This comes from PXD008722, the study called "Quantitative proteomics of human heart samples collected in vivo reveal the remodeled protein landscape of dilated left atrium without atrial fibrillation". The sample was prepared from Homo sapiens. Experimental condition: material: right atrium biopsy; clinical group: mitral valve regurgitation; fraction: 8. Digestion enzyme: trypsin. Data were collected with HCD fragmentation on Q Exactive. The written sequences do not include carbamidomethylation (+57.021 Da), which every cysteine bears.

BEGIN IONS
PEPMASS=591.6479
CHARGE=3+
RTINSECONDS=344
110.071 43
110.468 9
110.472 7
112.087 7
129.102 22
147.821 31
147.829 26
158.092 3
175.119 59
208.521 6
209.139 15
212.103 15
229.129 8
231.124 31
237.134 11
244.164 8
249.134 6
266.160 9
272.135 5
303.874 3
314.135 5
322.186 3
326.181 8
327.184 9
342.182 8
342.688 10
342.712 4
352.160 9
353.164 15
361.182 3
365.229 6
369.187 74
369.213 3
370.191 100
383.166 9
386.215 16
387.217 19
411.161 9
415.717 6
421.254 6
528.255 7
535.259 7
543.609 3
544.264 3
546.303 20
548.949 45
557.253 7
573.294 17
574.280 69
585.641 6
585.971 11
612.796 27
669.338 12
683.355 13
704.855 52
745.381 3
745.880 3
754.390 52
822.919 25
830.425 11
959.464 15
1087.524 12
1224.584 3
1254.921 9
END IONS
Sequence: KHVALHQEFHGKGER
P(correct): 0.99
Formula: C78H121N27O21
Backbone bonds with an ion: 12 of 14
Protein: Protein FMC1 homolog (FMC1, Q96HJ9)
Location: 75-89
Protein's organism: Homo sapiens
Measured neutral mass: 1771.922 Da
Residues the ladder does not order: G11-K12, G13-E14
Annotation: y1 (175.119); y3 (361.182); y5 (546.303); y6 (683.355); y6(2+) (342.182); y7 (830.425); y7(2+) (415.717); y8 (959.464); y9 (1087.524); y9(2+) (544.264); y10 (1224.584); y10(2+) (612.796); y11(2+) (669.338); y12(2+) (704.855); y13(2+) (754.390); y14(2+) (822.919); y14(3+) (548.949); b2 (266.160); b3 (365.229); y1-17 (158.092); y9-18(2+) (535.259); y13-18(2+) (745.381); y13-17(2+) (745.880); b2-17 (249.134); precursor-18(3+) (585.641); precursor-17(3+) (585.971); int. ALH (322.186); int. HVAL (421.254); imm H (110.071); imm R-17 (112.087)